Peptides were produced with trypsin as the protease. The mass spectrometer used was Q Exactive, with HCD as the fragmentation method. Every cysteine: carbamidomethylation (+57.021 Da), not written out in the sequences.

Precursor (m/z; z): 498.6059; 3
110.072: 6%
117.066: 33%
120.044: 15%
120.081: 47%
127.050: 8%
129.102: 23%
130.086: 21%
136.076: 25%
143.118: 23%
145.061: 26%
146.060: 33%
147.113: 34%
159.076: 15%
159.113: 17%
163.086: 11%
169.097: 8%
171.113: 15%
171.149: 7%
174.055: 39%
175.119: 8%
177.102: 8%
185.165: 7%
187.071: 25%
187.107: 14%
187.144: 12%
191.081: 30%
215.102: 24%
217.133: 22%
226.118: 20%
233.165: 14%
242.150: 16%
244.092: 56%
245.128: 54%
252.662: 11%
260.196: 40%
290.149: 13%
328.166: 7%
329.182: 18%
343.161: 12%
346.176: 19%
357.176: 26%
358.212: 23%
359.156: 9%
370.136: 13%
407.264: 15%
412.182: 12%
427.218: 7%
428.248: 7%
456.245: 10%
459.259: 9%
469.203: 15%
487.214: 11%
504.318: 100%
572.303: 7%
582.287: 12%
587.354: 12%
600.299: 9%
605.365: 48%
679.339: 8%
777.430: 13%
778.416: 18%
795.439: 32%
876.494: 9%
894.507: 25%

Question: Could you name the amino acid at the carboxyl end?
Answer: Lysine, symbol K.

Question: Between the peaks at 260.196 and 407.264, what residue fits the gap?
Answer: Gap: 147.068 | Match: phenylalanine (F) | Residue mass: 147.068

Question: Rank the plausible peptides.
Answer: GSVDAGIVW[+3.9949]TPFIK
Est. probability: 90%
Could also be: nothing close

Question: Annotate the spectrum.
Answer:
- y(4), 504.318
- internal-DAG, 244.092
- internal-PF, 245.128
- y(5), 605.365
- immonium F, 120.081
- y(2), 260.196
- y(1), 147.113
- a(2), 117.066
- y(6), 795.439
- b(2), 145.061
- internal-DAGI, 357.176
- internal-DA, 187.071
- y(7), 894.507
- internal-VD, 215.102
- internal-GI-28, 143.118
- internal-PFI, 358.212
- y(1)-18, 129.102
- internal-PF-28, 217.133
- y(1)-17, 130.086
- b(3)-18, 226.118
- internal-TPF, 346.176
- y(6)-17, 778.416
- internal-SV-28, 159.113
- internal-AGI, 242.150
- b(6)-18, 469.203
- internal-GI, 171.113
- y(3), 407.264
- internal-DA-28, 159.076
- internal-SV, 187.107
- internal-VW[+3.9949], 290.149
- y(6)-18, 777.430
- internal-VDAG, 343.161
- b(5)-18, 412.182
- y(5)-18, 587.354
- b(7)-18, 582.287
- b(6), 487.214
- y(4)^2, 252.662
- b(7), 600.299
- internal-TPFI, 459.259
- y(7)-18, 876.494
- b(4), 359.156
- b(2)-18, 127.050
- internal-SV-18, 169.097
- a(7), 572.303
- internal-TPF-18, 328.166

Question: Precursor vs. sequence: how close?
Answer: The theoretical value, m/z 498.6048, yields a relative error of +2.2 ppm.

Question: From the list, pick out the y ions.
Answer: y1, y2, y3, y4, y5, y6 and y7.

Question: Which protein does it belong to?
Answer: Extracellular solute-binding protein family 3 (Cthe_2789, A3DJ59, Acetivibrio thermocellus), residues 198 to 211.